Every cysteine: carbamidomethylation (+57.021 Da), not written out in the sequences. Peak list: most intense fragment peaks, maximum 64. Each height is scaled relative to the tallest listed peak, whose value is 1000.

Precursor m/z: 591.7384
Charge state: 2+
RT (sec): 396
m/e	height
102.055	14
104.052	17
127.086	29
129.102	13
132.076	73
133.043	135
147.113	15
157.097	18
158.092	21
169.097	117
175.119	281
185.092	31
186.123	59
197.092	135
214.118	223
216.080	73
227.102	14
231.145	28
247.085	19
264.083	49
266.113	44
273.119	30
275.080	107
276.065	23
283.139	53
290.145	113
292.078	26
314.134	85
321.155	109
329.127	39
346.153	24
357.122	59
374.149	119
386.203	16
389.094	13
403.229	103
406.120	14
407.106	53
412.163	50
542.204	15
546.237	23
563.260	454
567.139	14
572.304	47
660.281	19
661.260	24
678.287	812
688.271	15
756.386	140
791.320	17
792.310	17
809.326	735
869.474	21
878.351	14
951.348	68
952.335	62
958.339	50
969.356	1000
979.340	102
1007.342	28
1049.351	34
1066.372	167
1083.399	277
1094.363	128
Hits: {"VNCMDCLDR": 0.99}
Mods: only the fixed ones
Formula: C44H75N15O17S3
Precursor mass error: -0.4 ppm
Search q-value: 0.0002
Observed mass: 1181.462 Da
Assignments:
y1+ +R	175.119
y2+ +D	290.145
y3+ +L	403.229
y4+ +C	563.260
y5+ +D	678.287
y6+ +M	809.326
y7+ +C	969.356
y8+ +N	1083.399
y8++	542.204
b2+ +VN	214.118
b3+ +C	374.149
y1-NH3+	158.092
y2-NH3+	273.119
y3-NH3+	386.203
y4-NH3+	546.237
y5-H2O+	660.281
y5-NH3+	661.260
y6-H2O+	791.320
y7-H2O+	951.348
y7-NH3+	952.335
y8-NH3+	1066.372
b2-NH3+	197.092
b3-NH3+	357.122
a2+	186.123
a3+	346.153
int NC-CO	247.085
int CM-CO	264.083
int NC	275.080
int DC	276.065
int CM	292.078
int NCM	406.120
int CMD	407.106
int CMDC	567.139
M immonium	104.052
C(cam) immonium	133.043

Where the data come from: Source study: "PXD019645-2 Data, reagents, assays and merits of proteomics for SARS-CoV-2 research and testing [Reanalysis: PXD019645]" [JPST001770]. The proteins underwent trypsin digestion. These spectra were measured on Orbitrap Fusion Lumos.